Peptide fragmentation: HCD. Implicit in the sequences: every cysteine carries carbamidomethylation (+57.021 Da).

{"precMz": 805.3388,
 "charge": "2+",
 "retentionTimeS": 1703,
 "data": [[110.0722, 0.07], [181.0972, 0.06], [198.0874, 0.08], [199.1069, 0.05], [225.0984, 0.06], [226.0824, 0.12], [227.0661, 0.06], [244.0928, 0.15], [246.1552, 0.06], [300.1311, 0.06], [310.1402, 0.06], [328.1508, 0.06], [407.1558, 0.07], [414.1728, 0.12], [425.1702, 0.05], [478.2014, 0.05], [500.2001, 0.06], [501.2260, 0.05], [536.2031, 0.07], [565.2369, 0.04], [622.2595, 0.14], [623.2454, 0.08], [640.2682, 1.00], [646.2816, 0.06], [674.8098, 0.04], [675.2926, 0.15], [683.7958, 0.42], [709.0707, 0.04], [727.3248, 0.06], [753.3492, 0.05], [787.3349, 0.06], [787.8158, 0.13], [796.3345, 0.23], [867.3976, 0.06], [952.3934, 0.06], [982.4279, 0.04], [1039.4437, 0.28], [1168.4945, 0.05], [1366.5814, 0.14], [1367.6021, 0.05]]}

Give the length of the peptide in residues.
It has 15 residues.

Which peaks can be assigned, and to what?
300.1311 [y3 +HSG], 414.1728 [y4 +N], 640.2682 [y6 +PE], 753.3492 [y7 +L], 867.3976 [y8 +N], 982.4279 [y9 +D], 1039.4437 [y10 +G], 1168.4945 [y11 +E], 1366.5814 [y13 +PT], 683.7958 [y13++], 244.0928 [b2 +QD], 622.2595 [y6-H2O], 623.2454 [y6-NH3], 675.2926 [y13-NH3++], 226.0824 [b2-H2O], 227.0661 [b2-NH3], 425.1702 [b4-NH3], 952.3934 [b9-H2O], 796.3345 [precursor-H2O++], 181.0972 [int PT-H2O], 199.1069 [int PT], 225.0984 [int HS], 310.1402 [int PTE-H2O], 328.1508 [int PTE], 478.2014 [int PENH], 500.2001 [int PTEGD], 565.2369 [int PENHS], 110.0722 [H immonium]

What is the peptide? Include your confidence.
QDPTEGDNLPENHSG [99%]

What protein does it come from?
Alsin (ALS2, Q96Q42), residues 641 to 655.

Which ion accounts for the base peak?
The peak at m/z 640.2682 is the ion y6, which here means the last 6 residues (PENHSG), charge 1+.